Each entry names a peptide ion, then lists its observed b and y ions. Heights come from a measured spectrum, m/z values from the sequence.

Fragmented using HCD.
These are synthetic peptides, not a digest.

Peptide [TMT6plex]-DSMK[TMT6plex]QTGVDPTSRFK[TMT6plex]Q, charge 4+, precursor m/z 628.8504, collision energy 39
• 546.822   100.0 [y7++]
• 710.879   37.0 [b9++]
• 524.797   12.0 [b5++]
• 345.197   11.0 [b1]
• 603.831   8.0 [b7++]
• 460.767   7.0 [b4++]
• 504.334   5.0 [y2]
• 604.335   5.0 [y8++]
• 651.403   5.0 [y3]
• 432.229   4.0 [b2]
• 575.321   4.0 [b6++]
• 653.365   4.0 [b8++]
• 147.076   3.0 [y1]
• 563.270   3.0 [b3]
• 653.869   3.0 [y9++]
• 447.772   2.0 [y5++]
• 1092.636   2.0 [y7]
• 723.401   1.0 [y15+++]

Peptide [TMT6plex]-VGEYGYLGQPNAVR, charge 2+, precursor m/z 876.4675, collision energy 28
• 329.239   100.0 [b1]
• 515.303   87.0 [b3]
• 175.119   74.0 [y1]
• 1196.615   62.0 [b9]
• 556.320   53.0 [y5]
• 898.451   50.0 [b6]
• 1423.696   49.0 [y13]
• 854.484   47.0 [y8]
• 1011.535   46.0 [b7]
• 741.400   44.0 [y7]
• 678.366   40.0 [b4]
• 1237.632   39.0 [y11]
• 1074.569   36.0 [y10]
• 386.260   23.0 [b2]
• 735.387   20.0 [b5]
• 1068.556   16.0 [b8]
• 684.379   11.0 [y6]
• 1577.816   10.0 [b13]
• 274.187   9.0 [y2]
• 1017.548   9.0 [y9]
• 1366.675   8.0 [y12]
• 345.224   6.0 [y3]

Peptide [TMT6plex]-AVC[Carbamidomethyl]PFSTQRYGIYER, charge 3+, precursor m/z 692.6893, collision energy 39
• 175.119   100.0 [y1]
• 560.306   96.2 [b3]
• 400.276   56.2 [b2]
• 301.207   46.2 [b1]
• 637.330   26.2 [y5]
• 800.394   26.2 [y6]
• 748.880   21.3 [b11++]
• 805.422   17.5 [b12++]
• 758.881   13.7 [y12++]
• 951.474   12.5 [b14++]
• 467.225   11.2 [y3]
• 804.428   11.2 [b5]
• 838.896   10.0 [y13++]
• 304.162   7.5 [y2]
• 638.837   7.5 [b9++]
• 888.430   7.5 [y14++]
• 580.309   6.2 [y4]
• 891.460   6.2 [b6]
• 542.780   5.0 [y8++]
• 886.953   5.0 [b13++]
• 657.359   3.8 [b4]
• 478.751   2.5 [y7++]
• 593.304   2.5 [y9++]
• 720.369   2.5 [b10++]
• 992.507   2.5 [b7]

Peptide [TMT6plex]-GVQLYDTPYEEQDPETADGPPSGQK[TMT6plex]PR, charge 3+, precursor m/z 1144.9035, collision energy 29
• 576.838   100.0 [y9++]
• 833.442   67.0 [y14++]
• 905.493   38.0 [b6]
• 1006.541   35.0 [b7]
• 1152.669   28.0 [y9]
• 1767.828   19.0 [b13]
• 627.403   14.0 [b4]
• 548.327   13.0 [y8++]
• 514.319   12.0 [b3]
• 1267.696   12.0 [y10]
• 790.466   11.0 [b5]
• 1095.647   10.0 [y8]
• 1665.876   10.0 [y14]
• 998.594   8.0 [y7]
• 1395.699   8.0 [b10]
• 272.172   7.0 [y2]
• 386.260   7.0 [b2]
• 720.394   7.0 [y12++]
• 1338.733   6.0 [y11]
• 1439.780   6.0 [y12]
• 634.351   5.0 [y10++]
• 1266.657   5.0 [b9]
• 1524.742   5.0 [b11]
• 1264.609   4.0 [y21++]
• 287.192   3.0 [b1]
• 814.510   3.0 [y5]
• 890.955   3.0 [y15++]
• 954.984   3.0 [y16++]
• 1652.801   3.0 [b12]
• 175.119   2.0 [y1]
• 407.758   2.0 [y5++]
• 629.430   2.0 [y3]
• 669.870   2.0 [y11++]
• 901.542   2.0 [y6]
• 1019.506   2.0 [y17++]
• 1214.085   2.0 [y20++]
• 1780.903   2.0 [y15]
• 315.218   1.0 [y3++]
• 499.801   1.0 [y7++]
• 757.488   1.0 [y4]
• 1403.654   1.0 [y23++]
• 1568.823   1.0 [y13]

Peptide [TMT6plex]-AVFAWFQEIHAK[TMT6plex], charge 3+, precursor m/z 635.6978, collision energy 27
• 584.372   100.0 [y3]
• 292.690   95.0 [y3++]
• 447.313   82.0 [y2]
• 376.276   43.0 [y1]
• 349.232   39.0 [y4++]
• 804.461   39.0 [b5]
• 729.890   33.0 [b10++]
• 618.381   28.0 [b4]
• 697.456   17.0 [y4]
• 765.409   16.0 [b11++]
• 951.529   15.0 [b6]
• 1208.630   15.0 [b8]
• 413.753   13.0 [y5++]
• 477.782   13.0 [y6++]
• 551.316   11.0 [y7++]
• 1321.714   10.0 [b9]
• 826.498   9.0 [y5]
• 400.276   7.0 [b2]
• 301.207   5.0 [b1]
• 547.344   5.0 [b3]
• 644.356   4.0 [y8++]
• 954.557   4.0 [y6]
• 1079.588   4.0 [b7]
• 753.409   3.0 [y10++]
• 679.875   2.0 [y9++]
• 802.943   2.0 [y11++]

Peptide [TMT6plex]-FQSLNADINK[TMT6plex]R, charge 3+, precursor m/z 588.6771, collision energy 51
• 175.119   100.0 [y1]
• 505.297   84.0 [b2]
• 377.239   75.0 [b1]
• 592.329   75.0 [b3]
• 380.256   24.0 [y4++]
• 819.456   20.0 [b5]
• 759.504   17.0 [y4]
• 705.413   15.0 [b4]
• 1005.520   14.0 [b7]
• 532.377   6.0 [y2]
• 646.420   5.0 [y3]
• 1059.611   5.0 [y7]
• 473.288   4.0 [y6++]
• 890.493   4.0 [b6]
• 266.692   3.0 [y2++]
• 323.714   3.0 [y3++]
• 945.568   3.0 [y6]

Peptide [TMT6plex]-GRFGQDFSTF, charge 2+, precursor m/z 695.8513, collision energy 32
• 445.738   100.0 [b6++]
• 562.788   19.0 [b8++]
• 613.312   15.0 [b9++]
• 890.468   11.0 [b6]
• 267.134   10.0 [y2]
• 519.272   10.0 [b7++]
• 166.086   7.0 [y1]
• 1037.537   4.0 [b7]
• 1124.569   4.0 [b8]
• 388.224   3.0 [b5++]
• 443.293   2.0 [b2]
• 647.383   2.0 [b4]
• 775.441   2.0 [b5]
• 1225.616   1.0 [b9]

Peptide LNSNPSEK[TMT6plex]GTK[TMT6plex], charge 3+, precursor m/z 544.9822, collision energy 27
• 602.869   100.0 [y7++]
• 703.406   39.0 [y9++]
• 228.134   14.0 [b2]
• 659.890   14.0 [y8++]
• 554.342   12.0 [y6++]
• 446.305   11.0 [y4++]
• 534.345   10.0 [y3]
• 429.209   8.0 [b4]
• 760.428   7.0 [y10++]
• 510.826   5.0 [y5++]
• 315.166   3.0 [b3]

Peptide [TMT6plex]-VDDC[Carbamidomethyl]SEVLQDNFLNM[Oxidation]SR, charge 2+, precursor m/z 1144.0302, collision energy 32
• 559.292   100.0 [b3]
• 444.266   58.6 [b2]
• 935.398   37.9 [b6]
• 329.239   34.5 [b1]
• 897.425   31.0 [y7]
• 1034.466   31.0 [b7]
• 1147.550   20.7 [b8]
• 1390.636   20.7 [b10]
• 175.119   13.8 [y1]
• 262.151   13.8 [y2]
• 719.323   10.3 [b4]
• 806.355   10.3 [b5]
• 1275.609   10.3 [b9]
• 1140.510   6.9 [y9]
• 523.229   3.4 [y4]
• 636.313   3.4 [y5]
• 1012.452   3.4 [y8]
• 1253.594   3.4 [y10]

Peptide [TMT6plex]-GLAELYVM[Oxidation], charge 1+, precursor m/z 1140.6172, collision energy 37
• 600.355   100.0 [b4]
• 713.440   50.0 [b5]
• 471.313   27.0 [b3]
• 876.503   24.0 [b6]
• 400.276   23.0 [b2]
• 287.192   12.0 [b1]
• 975.571   4.0 [b7]
• 166.053   2.0 [y1]
• 265.122   2.0 [y2]

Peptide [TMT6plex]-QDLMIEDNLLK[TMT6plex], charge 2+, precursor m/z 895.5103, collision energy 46
• 473.256   100.0 [b2]
• 586.340   39.0 [b3]
• 717.380   28.0 [b4]
• 376.276   23.0 [y1]
• 358.229   19.0 [b1]
• 489.360   10.0 [y2]
• 1074.534   7.0 [b7]
• 830.464   6.0 [b5]
• 959.507   4.0 [b6]
• 602.444   3.0 [y3]
• 716.487   3.0 [y4]
• 1188.577   3.0 [b8]

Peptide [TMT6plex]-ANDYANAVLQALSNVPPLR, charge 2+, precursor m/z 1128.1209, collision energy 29
• 530.277   100.0 [b3]
• 482.309   72.0 [y4]
• 1725.965   56.0 [y16]
• 1048.526   42.0 [b8]
• 1207.716   42.0 [y11]
• 1773.933   36.0 [b15]
• 949.458   28.0 [b7]
• 1161.610   28.0 [b9]
• 1094.632   26.0 [y10]
• 1491.864   26.0 [y14]
• 764.378   25.0 [b5]
• 1306.784   23.0 [y12]
• 693.341   22.0 [b4]
• 966.573   22.0 [y9]
• 1562.901   22.0 [y15]
• 878.421   21.0 [b6]
• 1289.669   21.0 [b10]
• 782.452   19.0 [y7]
• 1377.821   18.0 [y13]
• 1473.790   17.0 [b12]
• 301.207   16.0 [b1]
• 1360.706   13.0 [b11]
• 175.119   11.0 [y1]
• 895.536   11.0 [y8]
• 415.250   9.0 [b2]
• 1674.865   9.0 [b14]
• 1955.035   8.0 [y18]
• 385.256   6.0 [y3]
• 695.420   5.0 [y6]
• 1560.822   5.0 [b13]
• 1840.992   5.0 [y17]

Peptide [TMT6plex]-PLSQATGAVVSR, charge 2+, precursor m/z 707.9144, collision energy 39
• 175.119   100.0 [y1]
• 440.307   64.8 [b2]
• 955.541   64.8 [b8]
• 975.522   45.9 [y10]
• 655.398   40.6 [b4]
• 884.504   37.8 [b7]
• 527.339   35.1 [b3]
• 726.435   32.4 [b5]
• 760.431   32.4 [y8]
• 1054.609   27.0 [b9]
• 262.151   21.6 [y2]
• 689.394   21.6 [y7]
• 588.346   18.9 [y6]
• 888.490   18.9 [y9]
• 361.219   16.2 [y3]
• 1088.606   16.2 [y11]
• 827.482   13.5 [b6]
• 327.223   10.8 [b1]
• 460.288   10.8 [y4]
• 531.325   8.1 [y5]
• 1153.678   8.1 [b10]